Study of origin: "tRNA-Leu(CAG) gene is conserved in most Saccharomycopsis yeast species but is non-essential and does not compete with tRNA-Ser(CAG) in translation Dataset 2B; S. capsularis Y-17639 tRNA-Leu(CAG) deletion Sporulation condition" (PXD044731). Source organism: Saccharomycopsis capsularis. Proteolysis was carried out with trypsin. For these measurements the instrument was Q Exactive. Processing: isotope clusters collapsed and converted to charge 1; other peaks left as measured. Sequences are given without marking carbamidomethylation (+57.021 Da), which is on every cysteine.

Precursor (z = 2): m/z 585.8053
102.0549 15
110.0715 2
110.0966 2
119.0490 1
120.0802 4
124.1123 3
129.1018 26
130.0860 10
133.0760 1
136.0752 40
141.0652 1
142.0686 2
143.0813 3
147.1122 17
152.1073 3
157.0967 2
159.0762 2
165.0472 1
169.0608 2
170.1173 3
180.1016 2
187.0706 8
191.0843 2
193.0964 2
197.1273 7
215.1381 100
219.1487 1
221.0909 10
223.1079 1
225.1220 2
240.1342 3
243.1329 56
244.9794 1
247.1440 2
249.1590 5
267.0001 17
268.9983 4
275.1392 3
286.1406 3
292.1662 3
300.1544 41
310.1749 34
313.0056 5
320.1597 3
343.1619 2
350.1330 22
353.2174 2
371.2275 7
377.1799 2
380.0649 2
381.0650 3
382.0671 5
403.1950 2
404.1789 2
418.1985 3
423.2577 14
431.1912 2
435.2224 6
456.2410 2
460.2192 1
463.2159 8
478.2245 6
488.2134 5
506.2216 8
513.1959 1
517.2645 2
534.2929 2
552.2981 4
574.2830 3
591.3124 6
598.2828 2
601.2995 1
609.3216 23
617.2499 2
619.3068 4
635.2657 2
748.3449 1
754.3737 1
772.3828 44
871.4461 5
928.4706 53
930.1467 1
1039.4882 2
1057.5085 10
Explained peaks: y1+ at 147.1122, y2+ at 310.1749, y3+ at 423.2577, y4+ at 552.2981, y5+ at 609.3216, y6+ at 772.3828, y7+ at 871.4461, y8+ at 928.4706, y9+ at 1057.5085, b2+ at 243.1329, b3+ at 300.1544, b6+ at 619.3068, b7+ at 748.3449, y1-H2O+ at 129.1018, y1-NH3+ at 130.0860, y2-H2O+ at 292.1662, y4-H2O+ at 534.2929, y5-H2O+ at 591.3124, y6-H2O+ at 754.3737, b2-H2O+ at 225.1220, b6-H2O+ at 601.2995, a2+ at 215.1381, int. GV at 157.0967, int. EG-CO at 159.0762, int. EG-H2O at 169.0608, int. EG at 187.0706, int. YG-CO at 193.0964, int. YG at 221.0909, int. EGV at 286.1406, int. GVY at 320.1597, int. YGE at 350.1330, int. GVYG at 377.1799, int. YGEI at 463.2159, imm(E) at 102.0549, imm(Y) at 136.0752
Ranking:
1) LEGVYGEIYK (confidence 0.99)
Modified residues: none
Elemental formula: C55H83N11O17
Precursor error: -0.7 ppm
Intensity explained: 79%
Bonds covered: 9 of 9
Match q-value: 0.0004
Source protein: Sterol 24-C-methyltransferase (DASC09_052710, A0AAV5QTA8)
Neutral mass: 1169.596 Da